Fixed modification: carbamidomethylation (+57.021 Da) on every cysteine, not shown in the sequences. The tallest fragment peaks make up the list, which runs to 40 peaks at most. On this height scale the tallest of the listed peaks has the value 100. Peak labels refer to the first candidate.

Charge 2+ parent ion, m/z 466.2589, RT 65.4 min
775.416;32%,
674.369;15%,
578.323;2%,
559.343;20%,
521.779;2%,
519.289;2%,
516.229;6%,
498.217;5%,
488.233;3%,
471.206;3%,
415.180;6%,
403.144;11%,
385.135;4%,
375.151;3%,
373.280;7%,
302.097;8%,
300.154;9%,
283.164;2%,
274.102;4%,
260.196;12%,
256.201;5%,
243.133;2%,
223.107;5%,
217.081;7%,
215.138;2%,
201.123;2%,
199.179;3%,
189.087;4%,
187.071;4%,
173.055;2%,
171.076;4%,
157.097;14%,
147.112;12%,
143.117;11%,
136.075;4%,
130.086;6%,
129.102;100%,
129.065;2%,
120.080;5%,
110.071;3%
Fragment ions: 129.102 a2 | 130.086 y1-NH3 | 147.112 y1 | 157.097 b2 | 173.055 int. DG | 187.071 int. GE | 189.087 int. TD-CO | 201.123 int. VT | 215.138 int. EL-CO | 217.081 int. TD | 243.133 int. EL | 260.196 y2 | 274.102 int. TDG | 300.154 int. GEL | 302.097 int. DGE | 373.280 y3 | 403.144 int. TDGE | 415.180 int. DGEL | 559.343 y5 | 674.369 y6 | 775.416 y7
Candidate: GVTDGELLK, high
Precursor error: +1.1 ppm
Cleavages seen: 6 of 8
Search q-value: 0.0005
Protein's organism: Bacillus subtilis
Neutral mass: 930.503 Da
Cleavage: one end was not made by the enzyme
Order taken from the database: G1-V2, G5-E6

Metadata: The sample was obtained from Bacillus subtilis subsp. subtilis str. 168. Experimental condition: strain: 168 trp+; material: cells (intracellular proteins); extract: Lys-C digest; method: Q Exactive, HCD. The fragments were produced by HCD.